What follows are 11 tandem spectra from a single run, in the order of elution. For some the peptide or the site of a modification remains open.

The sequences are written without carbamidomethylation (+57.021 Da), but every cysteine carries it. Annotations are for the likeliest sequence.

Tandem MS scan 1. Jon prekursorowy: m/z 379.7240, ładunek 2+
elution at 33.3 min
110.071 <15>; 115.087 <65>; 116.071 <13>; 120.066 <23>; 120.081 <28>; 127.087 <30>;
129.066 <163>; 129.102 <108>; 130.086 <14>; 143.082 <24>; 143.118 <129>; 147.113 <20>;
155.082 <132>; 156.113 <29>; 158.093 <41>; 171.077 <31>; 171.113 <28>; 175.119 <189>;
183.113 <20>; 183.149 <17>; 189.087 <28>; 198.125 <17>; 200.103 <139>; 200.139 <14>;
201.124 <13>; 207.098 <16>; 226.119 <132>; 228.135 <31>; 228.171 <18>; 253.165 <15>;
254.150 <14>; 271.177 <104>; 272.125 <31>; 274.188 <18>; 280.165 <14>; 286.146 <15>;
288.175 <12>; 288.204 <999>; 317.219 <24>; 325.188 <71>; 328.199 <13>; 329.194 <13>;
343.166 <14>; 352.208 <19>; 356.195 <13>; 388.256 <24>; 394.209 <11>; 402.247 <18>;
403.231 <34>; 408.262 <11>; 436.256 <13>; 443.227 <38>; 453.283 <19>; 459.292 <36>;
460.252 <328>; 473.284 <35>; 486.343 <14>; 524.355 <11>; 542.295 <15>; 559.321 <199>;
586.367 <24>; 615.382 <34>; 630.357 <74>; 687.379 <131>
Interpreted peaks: {"y1": 120.07, "y2": 207.10, "b2": 228.17, "b4": 453.28, "y2-H2O": 189.09, "b4-NH3": 436.26}
Rank 1: KVPQVST (more likely than not, 70%)

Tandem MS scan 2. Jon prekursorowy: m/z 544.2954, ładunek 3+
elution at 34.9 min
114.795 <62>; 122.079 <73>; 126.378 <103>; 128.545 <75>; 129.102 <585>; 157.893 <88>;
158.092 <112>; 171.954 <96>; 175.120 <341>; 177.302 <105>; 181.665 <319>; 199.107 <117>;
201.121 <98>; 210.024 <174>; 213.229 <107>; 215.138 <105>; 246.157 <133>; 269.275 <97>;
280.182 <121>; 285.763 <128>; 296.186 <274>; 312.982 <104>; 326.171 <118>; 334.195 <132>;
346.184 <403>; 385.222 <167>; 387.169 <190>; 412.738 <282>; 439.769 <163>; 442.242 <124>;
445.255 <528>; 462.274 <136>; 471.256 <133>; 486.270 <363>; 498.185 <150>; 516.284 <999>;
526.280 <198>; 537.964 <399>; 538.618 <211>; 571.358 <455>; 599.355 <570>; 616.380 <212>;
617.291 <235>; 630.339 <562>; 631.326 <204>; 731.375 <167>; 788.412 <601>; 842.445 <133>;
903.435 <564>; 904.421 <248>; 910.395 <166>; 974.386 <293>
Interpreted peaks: {"y1": 175.12, "y3": 346.18, "y4": 445.26, "y6": 630.34, "y7": 731.38, "y8": 788.41, "y9": 903.44, "b3": 385.22, "b4": 486.27, "b5": 599.36, "y1-NH3": 158.09, "b7-H2O++": 412.74, "a5": 571.36, "precursor-H2O+++": 537.96, "internal TL": 215.14}
Rank 1: RVETLKDGTNAVGNR isolated at M+1 (almost certain, 99%)
Calculated mass: 1628.8594 Da | Share of listed intensity explained: 45% | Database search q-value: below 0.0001 | Order not fixed by the main ion series: R1-E3, N10-A11, G13-N14

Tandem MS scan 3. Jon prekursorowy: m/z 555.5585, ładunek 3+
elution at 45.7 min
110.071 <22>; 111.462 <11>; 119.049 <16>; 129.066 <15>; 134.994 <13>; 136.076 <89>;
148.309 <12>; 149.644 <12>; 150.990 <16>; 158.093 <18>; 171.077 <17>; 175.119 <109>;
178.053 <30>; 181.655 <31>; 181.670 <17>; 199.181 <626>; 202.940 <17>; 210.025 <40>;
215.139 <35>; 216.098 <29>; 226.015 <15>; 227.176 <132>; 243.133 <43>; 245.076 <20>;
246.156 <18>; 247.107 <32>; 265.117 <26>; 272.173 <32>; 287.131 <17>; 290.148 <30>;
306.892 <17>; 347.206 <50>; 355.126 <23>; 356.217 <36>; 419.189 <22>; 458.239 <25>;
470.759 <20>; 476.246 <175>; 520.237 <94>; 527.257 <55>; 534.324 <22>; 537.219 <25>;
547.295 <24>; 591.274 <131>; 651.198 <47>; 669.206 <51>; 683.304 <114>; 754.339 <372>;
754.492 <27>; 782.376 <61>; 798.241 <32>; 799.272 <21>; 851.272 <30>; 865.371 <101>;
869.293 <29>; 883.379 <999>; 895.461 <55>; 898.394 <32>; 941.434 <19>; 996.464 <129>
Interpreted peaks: {"y1": 175.12, "y2": 290.15, "y3": 419.19, "y4": 520.24, "y5": 683.30, "y8": 996.46, "b6": 669.21, "b7": 798.24, "b8": 869.29, "y1-NH3": 158.09, "b6-H2O": 651.20, "b8-H2O": 851.27, "imm. Y": 136.08}
Rank 1: GSQQEDEALYTEDR with an aluminium ion in place of three protons (+23.958 Da); the site is not settled (highly likely, 90%)

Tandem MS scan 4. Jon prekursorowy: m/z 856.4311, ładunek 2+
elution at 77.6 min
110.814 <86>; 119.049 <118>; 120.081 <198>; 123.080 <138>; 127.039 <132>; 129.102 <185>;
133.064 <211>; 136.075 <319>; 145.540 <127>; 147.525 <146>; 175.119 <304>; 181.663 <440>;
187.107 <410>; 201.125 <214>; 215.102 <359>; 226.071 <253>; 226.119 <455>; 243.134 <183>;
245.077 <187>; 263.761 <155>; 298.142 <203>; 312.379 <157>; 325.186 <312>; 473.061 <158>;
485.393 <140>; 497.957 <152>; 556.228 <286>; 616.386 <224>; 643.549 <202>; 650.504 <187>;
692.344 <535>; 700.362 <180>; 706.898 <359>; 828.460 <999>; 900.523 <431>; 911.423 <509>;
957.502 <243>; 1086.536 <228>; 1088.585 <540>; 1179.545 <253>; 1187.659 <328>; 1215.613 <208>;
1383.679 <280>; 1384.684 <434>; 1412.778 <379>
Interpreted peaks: {"y1": 175.12, "y6": 616.39, "y8": 828.46, "y9": 957.50, "y10": 1086.54, "y13": 1383.68, "y13++": 692.34, "b2": 215.10, "a2": 187.11, "internal PAE": 298.14, "internal PAEEE": 556.23, "y13 iso1": 1384.68}
Rank 1: DVLPAEEEPDGALTVR isolated at M+1 (highly likely, 90%)
Calculated mass: 1709.8472 Da | Share of listed intensity explained: 36% | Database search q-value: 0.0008 | Order not fixed by the main ion series: D1-V2, P4-E6, P9-D10, G11-V15

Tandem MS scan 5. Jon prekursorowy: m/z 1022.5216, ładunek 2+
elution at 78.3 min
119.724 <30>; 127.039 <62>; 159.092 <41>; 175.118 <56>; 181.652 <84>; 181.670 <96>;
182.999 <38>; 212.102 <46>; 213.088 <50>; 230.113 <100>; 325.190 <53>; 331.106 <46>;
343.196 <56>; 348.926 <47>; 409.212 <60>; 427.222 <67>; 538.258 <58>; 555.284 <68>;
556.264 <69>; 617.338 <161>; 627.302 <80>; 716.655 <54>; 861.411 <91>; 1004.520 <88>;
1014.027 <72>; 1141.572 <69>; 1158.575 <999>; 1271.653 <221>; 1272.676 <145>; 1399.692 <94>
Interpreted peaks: {"y1": 175.12, "y5": 617.34, "y7": 861.41, "y10": 1158.58, "y11": 1271.65, "b2": 230.11, "b3": 343.20, "b2-H2O": 212.10, "b2-NH3": 213.09, "b3-H2O": 325.19, "b4-NH3": 427.22, "b5-H2O": 555.28, "b5-NH3": 556.26, "b6-NH3": 627.30}
Rank 1: QTLTEAQLPTVEDVNTQR isolated at M+1 (highly likely, 90%)
Calculated mass: 2042.0280 Da | Share of listed intensity explained: 66% | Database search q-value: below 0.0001 | Order not fixed by the main ion series: Q1-T2, T4-Q7, P9-V11, E12-D13, V14-Q17

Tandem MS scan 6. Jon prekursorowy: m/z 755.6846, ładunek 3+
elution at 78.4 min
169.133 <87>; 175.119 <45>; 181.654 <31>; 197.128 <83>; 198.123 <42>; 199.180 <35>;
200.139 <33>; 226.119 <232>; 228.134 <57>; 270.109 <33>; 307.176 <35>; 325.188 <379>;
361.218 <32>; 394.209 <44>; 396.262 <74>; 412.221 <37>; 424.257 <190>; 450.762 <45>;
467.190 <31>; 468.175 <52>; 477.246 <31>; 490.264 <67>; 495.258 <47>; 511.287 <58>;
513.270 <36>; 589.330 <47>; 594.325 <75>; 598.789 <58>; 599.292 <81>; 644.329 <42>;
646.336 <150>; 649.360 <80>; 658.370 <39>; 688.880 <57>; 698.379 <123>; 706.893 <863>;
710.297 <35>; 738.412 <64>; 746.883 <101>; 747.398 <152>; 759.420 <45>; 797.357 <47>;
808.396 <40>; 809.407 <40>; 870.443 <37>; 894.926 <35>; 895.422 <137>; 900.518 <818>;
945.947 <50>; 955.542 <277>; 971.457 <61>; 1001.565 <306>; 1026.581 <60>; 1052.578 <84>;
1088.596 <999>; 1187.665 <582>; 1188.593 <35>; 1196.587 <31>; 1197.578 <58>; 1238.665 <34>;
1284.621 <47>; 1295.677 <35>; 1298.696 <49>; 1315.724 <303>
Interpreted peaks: {"y1": 175.12, "y5": 644.33, "y11": 1188.59, "y15++": 797.36, "y17++": 895.42, "y18++": 945.95, "b3": 228.13, "b5-CH4SO": 412.22, "a3": 200.14}
Rank 1: AGVM[Oxidation]TPVSACSSGSEAIAHAW[Trp->Kynurenin]R (less likely, 35%)

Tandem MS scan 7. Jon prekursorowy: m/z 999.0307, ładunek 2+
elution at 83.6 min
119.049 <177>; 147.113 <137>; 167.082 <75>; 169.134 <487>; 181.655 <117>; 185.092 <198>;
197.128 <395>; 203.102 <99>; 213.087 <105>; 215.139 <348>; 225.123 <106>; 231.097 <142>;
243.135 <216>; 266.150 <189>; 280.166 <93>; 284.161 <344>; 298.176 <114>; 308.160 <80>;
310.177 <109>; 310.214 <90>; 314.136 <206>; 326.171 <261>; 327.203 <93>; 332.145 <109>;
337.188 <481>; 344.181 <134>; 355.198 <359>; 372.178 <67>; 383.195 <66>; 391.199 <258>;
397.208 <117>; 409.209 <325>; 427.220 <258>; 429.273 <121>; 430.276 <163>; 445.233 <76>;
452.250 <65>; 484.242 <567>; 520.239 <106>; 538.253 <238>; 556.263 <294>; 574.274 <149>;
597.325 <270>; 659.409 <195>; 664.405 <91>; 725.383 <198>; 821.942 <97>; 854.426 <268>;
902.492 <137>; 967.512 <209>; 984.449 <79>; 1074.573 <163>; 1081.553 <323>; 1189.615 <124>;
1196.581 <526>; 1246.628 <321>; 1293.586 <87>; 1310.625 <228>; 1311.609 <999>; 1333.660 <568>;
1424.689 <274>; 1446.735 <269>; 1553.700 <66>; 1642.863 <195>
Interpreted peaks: {"y1": 147.11, "y6": 659.41, "y8": 902.49, "y10": 1074.57, "y11": 1189.62, "y12": 1246.63, "y13": 1333.66, "y14": 1446.74, "y16": 1642.86, "y16++": 821.94, "b2": 197.13, "b3": 284.16, "b4": 355.20, "b5": 452.25, "b7": 664.41, "b3-H2O": 266.15, "b4-H2O": 337.19, "a2": 169.13, "a4": 327.20, "internal PVL": 310.21}
Rank 1: PVSAPVLSGDTANEGTQLIK (almost certain, 99%)
Calculated mass: 1996.0477 Da | Share of listed intensity explained: 35% | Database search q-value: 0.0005 | Order not fixed by the main ion series: P1-V2, T11-A12, N13-E14, G15-I19

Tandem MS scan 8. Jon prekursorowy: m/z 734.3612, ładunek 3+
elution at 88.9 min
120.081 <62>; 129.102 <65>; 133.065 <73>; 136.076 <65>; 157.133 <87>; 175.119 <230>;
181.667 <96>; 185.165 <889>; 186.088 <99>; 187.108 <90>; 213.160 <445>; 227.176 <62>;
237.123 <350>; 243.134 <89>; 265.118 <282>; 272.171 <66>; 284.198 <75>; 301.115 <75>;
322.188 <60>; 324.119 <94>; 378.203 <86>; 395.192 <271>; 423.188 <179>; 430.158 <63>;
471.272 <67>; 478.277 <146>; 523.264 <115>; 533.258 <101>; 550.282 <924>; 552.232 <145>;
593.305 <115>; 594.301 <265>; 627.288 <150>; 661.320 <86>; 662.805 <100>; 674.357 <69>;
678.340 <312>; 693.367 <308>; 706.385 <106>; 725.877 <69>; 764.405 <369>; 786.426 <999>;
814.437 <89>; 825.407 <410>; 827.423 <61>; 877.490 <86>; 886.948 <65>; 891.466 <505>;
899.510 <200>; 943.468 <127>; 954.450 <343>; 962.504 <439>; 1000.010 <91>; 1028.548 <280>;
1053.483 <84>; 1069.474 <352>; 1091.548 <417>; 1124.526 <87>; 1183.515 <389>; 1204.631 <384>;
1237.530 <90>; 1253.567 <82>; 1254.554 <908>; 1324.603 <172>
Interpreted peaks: {"y1": 175.12, "y4": 523.26, "y5": 594.30, "y6": 693.37, "y7": 764.41, "y8": 877.49, "b10": 1053.48, "b11": 1124.53, "b12": 1253.57, "b12++": 627.29, "b13": 1324.60, "b13++": 662.81, "a2": 157.13, "imm. Y": 136.08}
Rank 1: ALESIHGTDEAEALAVANAYR (highly likely, 90%)
Calculated mass: 2200.0760 Da | Share of listed intensity explained: 16% | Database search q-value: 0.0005 | Order not fixed by the main ion series: A1-E10, N18-Y20

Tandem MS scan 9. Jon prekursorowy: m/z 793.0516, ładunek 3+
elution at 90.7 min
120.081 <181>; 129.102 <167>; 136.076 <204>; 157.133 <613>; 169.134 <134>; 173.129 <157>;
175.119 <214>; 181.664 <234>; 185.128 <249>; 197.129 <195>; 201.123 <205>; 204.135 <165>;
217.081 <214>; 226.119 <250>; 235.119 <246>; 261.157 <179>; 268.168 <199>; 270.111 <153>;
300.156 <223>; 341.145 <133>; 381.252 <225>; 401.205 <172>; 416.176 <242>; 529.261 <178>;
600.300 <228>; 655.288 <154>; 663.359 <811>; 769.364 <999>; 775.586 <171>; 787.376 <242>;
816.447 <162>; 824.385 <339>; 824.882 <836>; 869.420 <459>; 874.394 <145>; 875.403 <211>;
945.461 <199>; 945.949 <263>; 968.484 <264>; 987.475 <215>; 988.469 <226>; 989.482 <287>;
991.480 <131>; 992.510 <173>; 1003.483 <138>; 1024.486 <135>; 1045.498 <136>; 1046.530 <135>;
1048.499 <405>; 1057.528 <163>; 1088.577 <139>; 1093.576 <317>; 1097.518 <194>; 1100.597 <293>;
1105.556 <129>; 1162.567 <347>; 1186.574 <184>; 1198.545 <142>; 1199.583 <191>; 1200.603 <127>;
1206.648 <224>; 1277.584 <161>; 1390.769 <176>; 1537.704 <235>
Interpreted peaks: {"y2": 204.14, "y10": 991.48, "y11": 1048.50, "b7": 874.39, "b8": 987.48, "y1-H2O": 129.10, "y6-NH3": 529.26, "b10-H2O": 1097.52, "precursor-NH3+++": 787.38, "imm. F": 120.08}
Rank 1: DW[Trp->Kynurenin]QHGVFIGATLGSEQTAAAEGK (less likely, 35%)

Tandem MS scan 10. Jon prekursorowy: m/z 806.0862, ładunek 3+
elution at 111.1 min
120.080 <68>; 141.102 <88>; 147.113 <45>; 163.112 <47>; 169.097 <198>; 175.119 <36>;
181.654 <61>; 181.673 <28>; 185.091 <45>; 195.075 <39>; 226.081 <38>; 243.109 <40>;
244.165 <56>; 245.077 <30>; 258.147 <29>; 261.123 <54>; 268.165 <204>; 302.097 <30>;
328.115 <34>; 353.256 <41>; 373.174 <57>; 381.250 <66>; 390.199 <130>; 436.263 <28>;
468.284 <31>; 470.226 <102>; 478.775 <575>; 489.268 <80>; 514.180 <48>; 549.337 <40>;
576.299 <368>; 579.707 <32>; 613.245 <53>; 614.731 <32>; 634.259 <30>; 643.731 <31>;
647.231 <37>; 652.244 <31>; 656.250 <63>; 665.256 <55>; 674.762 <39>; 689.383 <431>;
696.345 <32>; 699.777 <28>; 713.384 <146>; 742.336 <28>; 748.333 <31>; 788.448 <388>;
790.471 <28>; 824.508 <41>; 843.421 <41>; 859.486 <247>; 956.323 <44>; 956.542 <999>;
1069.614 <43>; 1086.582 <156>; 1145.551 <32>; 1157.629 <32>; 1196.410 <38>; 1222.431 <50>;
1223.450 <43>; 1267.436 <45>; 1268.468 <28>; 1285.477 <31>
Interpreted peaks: {"y1": 147.11, "y2": 244.17, "y7": 713.38, "y10": 1086.58, "y11": 1157.63, "b2": 243.11, "b6": 696.35, "b2-NH3": 226.08}
Rank 1: NQPLGWYTQGLAPYLPGLSDPK isolated at M+1 (more likely than not, 75%)

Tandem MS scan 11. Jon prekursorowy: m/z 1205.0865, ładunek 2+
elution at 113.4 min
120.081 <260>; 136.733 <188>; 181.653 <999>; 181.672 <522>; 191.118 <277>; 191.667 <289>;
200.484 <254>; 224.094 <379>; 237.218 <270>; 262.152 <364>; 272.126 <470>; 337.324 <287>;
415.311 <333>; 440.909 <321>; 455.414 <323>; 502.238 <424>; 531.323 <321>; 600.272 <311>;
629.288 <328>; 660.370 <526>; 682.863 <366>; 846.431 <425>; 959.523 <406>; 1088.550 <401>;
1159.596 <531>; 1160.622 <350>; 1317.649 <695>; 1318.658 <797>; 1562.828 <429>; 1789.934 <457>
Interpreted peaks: {"y2": 262.15, "y5": 531.32, "y6": 660.37, "y8": 846.43, "y9": 959.52, "y10": 1088.55, "y11": 1159.60, "y13": 1317.65, "b3": 272.13, "b5-H2O": 502.24, "imm. F": 120.08, "y13 iso1": 1318.66}
Rank 1: AEAFTTPELMSAAEIADELGVSR isolated at M+1 (highly likely, 90%)
Calculated mass: 2407.1577 Da | Share of listed intensity explained: 46% | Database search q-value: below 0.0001 | Order not fixed by the main ion series: A1-A3, F4-M10, S11-A12, A16-D17, L19-V21, S22-R23

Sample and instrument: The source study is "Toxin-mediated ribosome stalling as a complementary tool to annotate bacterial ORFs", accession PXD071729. The material is from Mycobacterium tuberculosis H37Rv. Protease for the digest: trypsin. MS instrument: Orbitrap Eclipse.